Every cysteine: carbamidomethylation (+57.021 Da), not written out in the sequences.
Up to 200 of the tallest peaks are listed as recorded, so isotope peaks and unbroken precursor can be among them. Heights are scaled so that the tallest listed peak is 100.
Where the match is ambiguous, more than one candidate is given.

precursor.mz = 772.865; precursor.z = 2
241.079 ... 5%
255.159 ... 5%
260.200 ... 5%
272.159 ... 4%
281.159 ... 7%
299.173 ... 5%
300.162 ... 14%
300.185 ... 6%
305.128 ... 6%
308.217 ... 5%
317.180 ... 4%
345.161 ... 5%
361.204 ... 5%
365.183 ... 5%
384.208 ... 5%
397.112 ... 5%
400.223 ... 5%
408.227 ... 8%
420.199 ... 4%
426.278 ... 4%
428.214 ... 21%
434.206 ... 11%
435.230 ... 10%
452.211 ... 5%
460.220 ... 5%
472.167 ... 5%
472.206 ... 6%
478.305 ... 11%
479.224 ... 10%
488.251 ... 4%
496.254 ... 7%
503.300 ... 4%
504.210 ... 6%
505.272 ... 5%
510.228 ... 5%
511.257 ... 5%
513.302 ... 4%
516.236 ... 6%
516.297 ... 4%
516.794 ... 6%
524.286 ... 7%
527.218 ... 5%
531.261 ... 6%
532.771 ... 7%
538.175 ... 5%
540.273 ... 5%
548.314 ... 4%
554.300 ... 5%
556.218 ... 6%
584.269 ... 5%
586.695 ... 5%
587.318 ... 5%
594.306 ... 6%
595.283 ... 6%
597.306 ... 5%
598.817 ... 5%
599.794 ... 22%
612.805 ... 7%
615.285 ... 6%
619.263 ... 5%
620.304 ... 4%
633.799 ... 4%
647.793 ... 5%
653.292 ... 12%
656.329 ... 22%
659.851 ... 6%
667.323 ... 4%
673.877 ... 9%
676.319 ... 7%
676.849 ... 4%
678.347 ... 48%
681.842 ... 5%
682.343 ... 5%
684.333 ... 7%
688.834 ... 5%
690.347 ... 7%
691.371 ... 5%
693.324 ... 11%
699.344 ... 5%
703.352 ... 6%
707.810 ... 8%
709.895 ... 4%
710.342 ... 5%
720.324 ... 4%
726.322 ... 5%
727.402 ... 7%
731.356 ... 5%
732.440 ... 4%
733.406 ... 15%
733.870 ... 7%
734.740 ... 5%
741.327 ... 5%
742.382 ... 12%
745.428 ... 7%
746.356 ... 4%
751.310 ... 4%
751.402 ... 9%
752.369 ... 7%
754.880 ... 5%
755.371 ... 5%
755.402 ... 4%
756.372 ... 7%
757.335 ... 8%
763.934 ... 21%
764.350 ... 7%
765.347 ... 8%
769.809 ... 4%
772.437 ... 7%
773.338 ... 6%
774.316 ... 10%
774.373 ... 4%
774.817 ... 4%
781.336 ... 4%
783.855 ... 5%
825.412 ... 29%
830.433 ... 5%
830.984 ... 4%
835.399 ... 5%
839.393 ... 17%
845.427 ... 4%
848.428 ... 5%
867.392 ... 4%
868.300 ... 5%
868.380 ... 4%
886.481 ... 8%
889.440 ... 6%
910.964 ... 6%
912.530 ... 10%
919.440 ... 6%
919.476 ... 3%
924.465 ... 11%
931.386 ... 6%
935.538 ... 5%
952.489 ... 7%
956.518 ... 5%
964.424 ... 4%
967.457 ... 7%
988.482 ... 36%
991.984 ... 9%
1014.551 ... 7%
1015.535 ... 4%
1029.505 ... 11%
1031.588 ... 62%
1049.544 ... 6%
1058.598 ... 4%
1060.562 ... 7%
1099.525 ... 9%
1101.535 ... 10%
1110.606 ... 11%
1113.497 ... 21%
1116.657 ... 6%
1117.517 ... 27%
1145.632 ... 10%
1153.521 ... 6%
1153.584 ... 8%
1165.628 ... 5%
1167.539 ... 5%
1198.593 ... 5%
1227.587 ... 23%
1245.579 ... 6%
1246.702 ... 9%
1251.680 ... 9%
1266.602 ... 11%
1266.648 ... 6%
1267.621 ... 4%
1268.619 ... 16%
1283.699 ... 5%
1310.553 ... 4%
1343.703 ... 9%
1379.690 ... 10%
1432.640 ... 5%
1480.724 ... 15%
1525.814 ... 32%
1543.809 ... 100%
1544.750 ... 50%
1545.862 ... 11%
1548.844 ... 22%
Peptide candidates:
* IGEQEYFDKGVLM[+15.9949]	very high, 99%
Modified residues: oxidation on M13
Elemental formula: C69H105N15O23S
Theoretical neutral mass: 1543.7228 Da
Cleavages seen: 9 of 12
Species: Escherichia coli
Observed mass: 1543.715 Da
Labelled peaks: 435.230 (y4); 678.347 (y6 +DK); 825.412 (y7 +F); 988.482 (y8 +Y); 1117.517 (y9 +E); 1245.579 (y10 +Q); 428.214 (b4); 720.324 (b6 +EY); 867.392 (b7 +F); 1167.539 (b10 +DKG); 584.269 (b10++); 1266.602 (b11 +V); 633.799 (b11++); 1379.690 (b12 +L); 690.347 (b12++); 1099.525 (y9-H2O); 1227.587 (y10-H2O); 707.810 (y12-NH3++); 964.424 (b8-H2O); 681.842 (b12-NH3++); 272.159 (a3); 839.393 (a7); 764.350 (prec-NH3++); 682.343 (b12-NH3++ M+1)

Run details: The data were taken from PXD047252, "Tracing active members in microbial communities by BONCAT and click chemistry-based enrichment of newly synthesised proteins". Species listed for the study: Saccharomyces cerevisiae and Escherichia coli str. K-12 substr. W3110. The sample: extract: newly synthesised protein eluate (amino acid-blocked streptavidin beads). Protease used: trypsin. Mass spectrometer used: Bruker Daltonics timsTOF series.